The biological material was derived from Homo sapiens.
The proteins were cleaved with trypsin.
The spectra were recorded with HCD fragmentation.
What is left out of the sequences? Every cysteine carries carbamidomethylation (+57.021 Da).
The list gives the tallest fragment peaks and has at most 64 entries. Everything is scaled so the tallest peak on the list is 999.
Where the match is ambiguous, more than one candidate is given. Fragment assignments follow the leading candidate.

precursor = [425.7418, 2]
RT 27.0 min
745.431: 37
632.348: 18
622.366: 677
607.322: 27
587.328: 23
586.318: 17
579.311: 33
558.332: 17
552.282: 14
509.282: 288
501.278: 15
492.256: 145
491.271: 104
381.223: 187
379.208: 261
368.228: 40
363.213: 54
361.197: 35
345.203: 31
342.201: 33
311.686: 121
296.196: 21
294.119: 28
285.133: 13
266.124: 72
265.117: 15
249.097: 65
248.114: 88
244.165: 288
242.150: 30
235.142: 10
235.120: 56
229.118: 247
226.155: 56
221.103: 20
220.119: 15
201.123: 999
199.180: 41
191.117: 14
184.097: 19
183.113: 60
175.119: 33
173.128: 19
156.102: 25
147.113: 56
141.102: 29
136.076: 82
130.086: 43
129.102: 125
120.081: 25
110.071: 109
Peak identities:
y1: 147.113
y2: 244.165
y3: 381.223
y4: 509.282
y5: 622.366
y5²⁺: 311.686
y6²⁺: 368.228
b2: 229.118
b3: 342.201
b5: 607.322
y1-H2O: 129.102
y1-NH3: 130.086
y2-H2O: 226.155
y3-H2O: 363.213
y4-H2O: 491.271
y4-NH3: 492.256
a2: 201.123
internal HP: 235.120
internal IQ: 242.150
internal QH: 266.124
internal IQH: 379.208
immonium H: 110.071
Proposed peptide: DLIQHPK (almost certain)
Mods: none
Theoretical neutral mass: 849.4709 Da
Precursor error: -2.1 ppm
Share of listed intensity explained: 82%
From protein: Vascular endothelial growth factor D (VEGFD, O43915)
Protein positions: 280-286
Organism: Homo sapiens
Stretches of unproven order: none